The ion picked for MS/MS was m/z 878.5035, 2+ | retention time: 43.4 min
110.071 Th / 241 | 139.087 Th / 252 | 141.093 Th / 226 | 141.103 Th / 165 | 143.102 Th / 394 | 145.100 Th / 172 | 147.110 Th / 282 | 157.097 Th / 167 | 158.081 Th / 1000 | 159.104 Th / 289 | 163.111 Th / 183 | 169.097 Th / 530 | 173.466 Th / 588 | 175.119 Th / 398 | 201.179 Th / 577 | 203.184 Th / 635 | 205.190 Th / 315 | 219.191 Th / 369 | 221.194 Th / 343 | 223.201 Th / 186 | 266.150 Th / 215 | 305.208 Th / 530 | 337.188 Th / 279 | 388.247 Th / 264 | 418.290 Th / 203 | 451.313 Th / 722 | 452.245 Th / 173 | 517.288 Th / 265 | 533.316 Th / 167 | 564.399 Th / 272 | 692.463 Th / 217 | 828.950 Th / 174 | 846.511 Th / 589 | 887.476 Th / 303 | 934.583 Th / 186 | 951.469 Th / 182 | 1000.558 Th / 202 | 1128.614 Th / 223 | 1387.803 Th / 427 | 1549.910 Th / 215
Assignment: (itraq8)-M(ox)EIQEIQLK(itraq8) (55%) / (itraq8)-M(ox)ELQEIQLK(itraq8) (35%)
I/L variants: identical fragment masses.
Observed mass: 1754.992 Da
Fragment annotation, taking the likeliest candidate: {"451.313": "y1", "452.245": "b1", "517.288": "b2-CH4SO", "564.399": "y2", "692.463": "y3", "846.511": "precursor-CH4SO 2+", "887.476": "b5-CH4SO", "934.583": "y5", "951.469": "b5", "1000.558": "b6-CH4SO", "1128.614": "b7-CH4SO"}

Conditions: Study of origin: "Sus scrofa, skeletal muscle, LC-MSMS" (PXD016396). Sampled organism(s): Sus scrofa domesticus. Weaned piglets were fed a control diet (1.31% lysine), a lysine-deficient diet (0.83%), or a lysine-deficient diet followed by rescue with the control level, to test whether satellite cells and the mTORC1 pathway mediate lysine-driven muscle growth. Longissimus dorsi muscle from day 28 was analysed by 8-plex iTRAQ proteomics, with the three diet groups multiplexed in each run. The sample: run type: fraction series; strain: Duroc x Landrace x Large White crossbred; material: longissimus dorsi skeletal muscle; multiplexed diets: control (1.31% lysine), lysine deficiency (0.83% lysine), lysine rescue, pooled reference; fraction: 10. The proteins had been digested by trypsin. Run on Orbitrap Fusion, fragmented with HCD.